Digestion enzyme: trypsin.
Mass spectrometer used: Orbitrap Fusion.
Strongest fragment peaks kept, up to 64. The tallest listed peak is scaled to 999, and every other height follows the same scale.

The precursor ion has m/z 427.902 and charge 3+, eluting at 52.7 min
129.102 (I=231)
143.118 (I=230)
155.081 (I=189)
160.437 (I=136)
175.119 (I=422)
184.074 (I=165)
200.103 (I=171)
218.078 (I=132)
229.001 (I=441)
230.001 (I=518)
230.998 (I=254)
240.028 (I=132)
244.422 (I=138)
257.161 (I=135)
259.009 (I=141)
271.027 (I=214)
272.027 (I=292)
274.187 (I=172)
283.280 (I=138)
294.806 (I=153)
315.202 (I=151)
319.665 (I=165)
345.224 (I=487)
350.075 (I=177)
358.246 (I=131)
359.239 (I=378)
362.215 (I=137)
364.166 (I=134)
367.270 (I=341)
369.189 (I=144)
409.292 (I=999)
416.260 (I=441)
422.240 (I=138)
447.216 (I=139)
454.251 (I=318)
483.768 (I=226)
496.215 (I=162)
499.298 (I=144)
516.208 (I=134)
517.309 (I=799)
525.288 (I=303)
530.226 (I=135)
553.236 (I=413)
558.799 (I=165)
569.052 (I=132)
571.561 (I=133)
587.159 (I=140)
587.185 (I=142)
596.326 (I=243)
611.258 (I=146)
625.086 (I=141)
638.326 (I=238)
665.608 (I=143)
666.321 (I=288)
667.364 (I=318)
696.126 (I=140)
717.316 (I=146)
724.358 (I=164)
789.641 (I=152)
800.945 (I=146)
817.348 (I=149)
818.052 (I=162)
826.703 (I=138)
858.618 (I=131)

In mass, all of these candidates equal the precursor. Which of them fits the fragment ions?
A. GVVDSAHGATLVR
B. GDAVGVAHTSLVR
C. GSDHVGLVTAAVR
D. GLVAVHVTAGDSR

Option C: GSDHVGLVTAAVR. Matched fragment ions of the b and y series: 3 for A, 2 for B, 8 for C and 1 for D.

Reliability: 0.99
Ions assigned: 175.119 [y1] | 274.187 [y2] | 345.224 [y3] | 416.260 [y4] | 517.309 [y5] | 496.215 [b5] | 553.236 [b6] | 666.321 [b7] | 257.161 [y2-NH3] | 499.298 [y5-H2O] | 638.326 [a7]